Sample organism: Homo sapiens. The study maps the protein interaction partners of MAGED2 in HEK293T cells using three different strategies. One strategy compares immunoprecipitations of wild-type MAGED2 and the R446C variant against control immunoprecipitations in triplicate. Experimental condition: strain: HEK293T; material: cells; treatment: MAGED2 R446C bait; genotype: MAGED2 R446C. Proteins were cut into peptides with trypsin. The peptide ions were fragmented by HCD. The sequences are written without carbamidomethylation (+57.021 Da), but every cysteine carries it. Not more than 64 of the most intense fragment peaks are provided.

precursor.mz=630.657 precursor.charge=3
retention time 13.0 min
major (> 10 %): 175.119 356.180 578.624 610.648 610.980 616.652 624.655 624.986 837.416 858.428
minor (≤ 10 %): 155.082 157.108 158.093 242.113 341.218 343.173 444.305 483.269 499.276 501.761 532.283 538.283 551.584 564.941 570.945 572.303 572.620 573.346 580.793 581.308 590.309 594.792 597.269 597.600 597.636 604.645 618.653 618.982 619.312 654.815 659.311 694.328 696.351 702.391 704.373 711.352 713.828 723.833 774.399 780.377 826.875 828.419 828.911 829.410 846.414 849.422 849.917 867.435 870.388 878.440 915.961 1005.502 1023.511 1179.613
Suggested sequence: RGERPDYKGEEELRR - 0.99
Elemental formula: C78H128N28O27
Matched intensity: 68%
Species: Homo sapiens
Precursor neutral mass: 1888.949 Da
Ions assigned:
  175.119 y1
  444.305 y3
  573.346 y4
  702.391 y5
  1179.613 y9
  590.309 y9++
  696.351 y11++
  774.399 y12++
  867.435 y14++
  578.624 y14+++
  343.173 b3
  499.276 b4
  711.352 b6
  356.180 b6++
  501.761 b8++
  594.792 b10++
  659.311 b11++
  723.833 b12++
  780.377 b13++
  858.428 b14++
  157.108 y1-H2O
  158.093 y1-NH3
  581.308 y9-H2O++
  694.328 b6-NH3
  849.422 b14-H2O++
  849.917 b14-NH3++
  624.655 p-H2O+++
  624.986 p-NH3+++